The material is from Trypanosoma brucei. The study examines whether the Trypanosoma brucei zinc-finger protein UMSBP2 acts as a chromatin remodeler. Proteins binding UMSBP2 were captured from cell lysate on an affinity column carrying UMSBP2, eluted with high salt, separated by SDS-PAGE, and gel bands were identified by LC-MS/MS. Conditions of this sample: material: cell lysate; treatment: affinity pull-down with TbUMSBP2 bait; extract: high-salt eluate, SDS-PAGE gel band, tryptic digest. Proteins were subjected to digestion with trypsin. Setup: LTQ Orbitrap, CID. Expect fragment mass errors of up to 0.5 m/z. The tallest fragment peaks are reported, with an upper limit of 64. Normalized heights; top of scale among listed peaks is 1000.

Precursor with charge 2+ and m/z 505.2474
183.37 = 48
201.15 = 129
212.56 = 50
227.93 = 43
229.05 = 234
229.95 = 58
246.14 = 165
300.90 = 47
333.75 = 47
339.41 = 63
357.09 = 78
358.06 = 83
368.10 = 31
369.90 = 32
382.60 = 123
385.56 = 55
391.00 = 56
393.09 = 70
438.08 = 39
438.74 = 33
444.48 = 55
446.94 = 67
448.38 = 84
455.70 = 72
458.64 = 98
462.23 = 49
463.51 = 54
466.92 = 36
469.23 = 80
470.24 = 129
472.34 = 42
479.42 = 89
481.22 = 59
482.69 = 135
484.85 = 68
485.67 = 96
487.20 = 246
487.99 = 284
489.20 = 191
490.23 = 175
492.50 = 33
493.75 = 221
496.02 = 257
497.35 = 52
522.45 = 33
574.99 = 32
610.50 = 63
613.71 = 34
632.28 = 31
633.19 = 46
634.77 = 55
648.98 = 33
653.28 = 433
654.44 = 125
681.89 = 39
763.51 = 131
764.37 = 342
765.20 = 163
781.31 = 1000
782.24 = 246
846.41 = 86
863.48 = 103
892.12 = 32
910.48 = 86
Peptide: VEQYEDVK (99%)
PTMs: none
Calculated monoisotopic mass: 1008.4764 Da
Mass error: +3.8 ppm
Matched intensity: 51%
Backbone bonds with an ion: 6 of 7
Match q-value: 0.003
From protein: Retrotransposon hot spot (RHS) protein, putative (3B10.235, Q584M5)
Protein positions: 379-386
Taxon: Trypanosoma brucei
Neutral mass: 1008.480 Da
Assigned peaks:
y2	246.14
y4	490.23
y5	653.28
y6	781.31
y7	910.48
y7^2	455.70
b2	229.05
b3	357.09
b6	764.37
b7	863.48
b5-NH3	632.28
b7-NH3	846.41
a2	201.15
p-H2O^2	496.02
y5 13C	654.44
b6 13C	765.20
y6 13C	782.24